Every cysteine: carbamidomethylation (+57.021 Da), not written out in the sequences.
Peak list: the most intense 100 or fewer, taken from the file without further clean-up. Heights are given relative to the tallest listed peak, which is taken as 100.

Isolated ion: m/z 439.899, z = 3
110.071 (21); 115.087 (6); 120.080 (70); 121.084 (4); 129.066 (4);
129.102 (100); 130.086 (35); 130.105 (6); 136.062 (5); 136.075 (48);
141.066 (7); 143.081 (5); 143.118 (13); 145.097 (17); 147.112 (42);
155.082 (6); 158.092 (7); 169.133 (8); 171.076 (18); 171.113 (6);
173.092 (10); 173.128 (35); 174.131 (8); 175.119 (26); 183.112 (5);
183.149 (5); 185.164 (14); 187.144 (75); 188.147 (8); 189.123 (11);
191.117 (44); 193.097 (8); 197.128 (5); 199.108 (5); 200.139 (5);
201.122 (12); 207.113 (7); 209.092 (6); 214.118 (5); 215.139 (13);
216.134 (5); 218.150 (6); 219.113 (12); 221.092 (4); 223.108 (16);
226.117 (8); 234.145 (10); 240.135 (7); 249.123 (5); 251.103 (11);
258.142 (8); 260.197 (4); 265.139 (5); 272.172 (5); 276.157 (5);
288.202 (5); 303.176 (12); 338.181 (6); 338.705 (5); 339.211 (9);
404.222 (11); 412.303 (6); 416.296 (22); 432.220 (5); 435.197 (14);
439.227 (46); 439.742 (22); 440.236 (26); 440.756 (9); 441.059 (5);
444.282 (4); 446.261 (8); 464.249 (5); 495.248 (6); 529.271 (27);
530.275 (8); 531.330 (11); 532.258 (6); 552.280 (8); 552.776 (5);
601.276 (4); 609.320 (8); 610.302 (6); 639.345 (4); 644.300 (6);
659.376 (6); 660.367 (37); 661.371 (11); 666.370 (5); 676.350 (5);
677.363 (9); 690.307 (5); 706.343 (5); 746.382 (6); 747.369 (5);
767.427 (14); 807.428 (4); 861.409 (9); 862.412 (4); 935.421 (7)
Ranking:
* TLNKDHYGLEK: high, 99%
Monoisotopic mass: 1316.6725 Da; Intensity explained: 32%; Cleavages seen: 7 of 10; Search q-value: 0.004
Fragment assignments:
147.112 → y1
276.157 → y2
446.261 → y4
609.320 → y5
746.382 → y6
861.409 → y7
552.280 → y9^2+
215.139 → b2
129.102 → y1-18
130.086 → y1-17
258.142 → y2-18
197.128 → b2-18
187.144 → a2
110.071 → H immonium
136.075 → Y immonium
130.105 → y1-18 13C
188.147 → a2 13C
862.412 → y7 13C

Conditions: Experimental condition: organism: human gut metagenome; material: feces (ex vivo cultured gut microbiota). Proteins were cut into peptides with trypsin. MS instrument: Orbitrap Exploris 480 | fragmentation: HCD.